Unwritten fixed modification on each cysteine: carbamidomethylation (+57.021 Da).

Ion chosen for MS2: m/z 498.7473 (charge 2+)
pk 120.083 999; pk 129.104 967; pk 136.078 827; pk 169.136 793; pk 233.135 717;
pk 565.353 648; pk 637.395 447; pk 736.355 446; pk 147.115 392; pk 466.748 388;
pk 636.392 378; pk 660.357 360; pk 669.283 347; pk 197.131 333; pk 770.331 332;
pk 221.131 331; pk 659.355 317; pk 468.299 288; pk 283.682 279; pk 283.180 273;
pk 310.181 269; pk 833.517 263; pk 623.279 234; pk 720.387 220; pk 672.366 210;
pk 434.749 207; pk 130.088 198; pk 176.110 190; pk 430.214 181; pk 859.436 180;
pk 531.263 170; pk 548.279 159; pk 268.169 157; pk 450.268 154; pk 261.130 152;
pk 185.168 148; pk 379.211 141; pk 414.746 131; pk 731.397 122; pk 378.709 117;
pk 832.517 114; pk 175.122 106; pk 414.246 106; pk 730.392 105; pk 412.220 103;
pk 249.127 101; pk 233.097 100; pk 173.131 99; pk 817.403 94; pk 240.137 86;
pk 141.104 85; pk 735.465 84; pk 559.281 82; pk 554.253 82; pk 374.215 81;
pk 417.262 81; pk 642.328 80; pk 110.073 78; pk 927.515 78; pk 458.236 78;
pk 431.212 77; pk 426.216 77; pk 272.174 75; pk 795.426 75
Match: M[+15.9949]IIM[+15.9949]EAEK (prob. 0.90)
Molecular formula: C41H73N9O15S2
Matched intensity: 24%
Bond coverage: 3 of 7
Protein: DivIVA domain-containing protein (RAK27_15950, A0AAW9JTH2)
Taxon: Carnobacterium maltaromaticum
Measured neutral mass: 995.480 Da
Order taken from the database: M1-I2, M4-E7
Ions assigned:
* 129.104 = y1-H2O
* 130.088 = y1-NH3
* 147.115 = y1
* 197.131 = b2-CH4SO
* 233.135 = a2
* 261.130 = b2
* 374.215 = b3
* 466.748 = p-CH4SO^2
* 559.281 = y5-CH4SO
* 623.279 = y5
* 672.366 = y6-CH4SO
Probable second peptide in the scan: RSGETKPVAPPVPR, charge 3, m/z 497.63; its peaks: y1 175.122, y2 272.174, b4 430.214, y4 468.299, b5 531.263, y5 565.353, y6 636.392, b6 659.355, y7 735.465, y8 832.517

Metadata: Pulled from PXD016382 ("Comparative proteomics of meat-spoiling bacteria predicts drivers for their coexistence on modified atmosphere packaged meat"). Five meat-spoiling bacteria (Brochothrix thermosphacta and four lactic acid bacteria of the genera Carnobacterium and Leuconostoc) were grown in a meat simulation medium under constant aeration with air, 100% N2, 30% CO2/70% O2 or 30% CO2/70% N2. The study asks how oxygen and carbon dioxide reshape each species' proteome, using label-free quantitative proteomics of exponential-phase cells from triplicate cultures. Conditions of this sample: material: bacterial cells; medium: meat simulation medium; time: exponential growth phase. Proteins were digested with trypsin. Instrument: Q Exactive HF-X, HCD.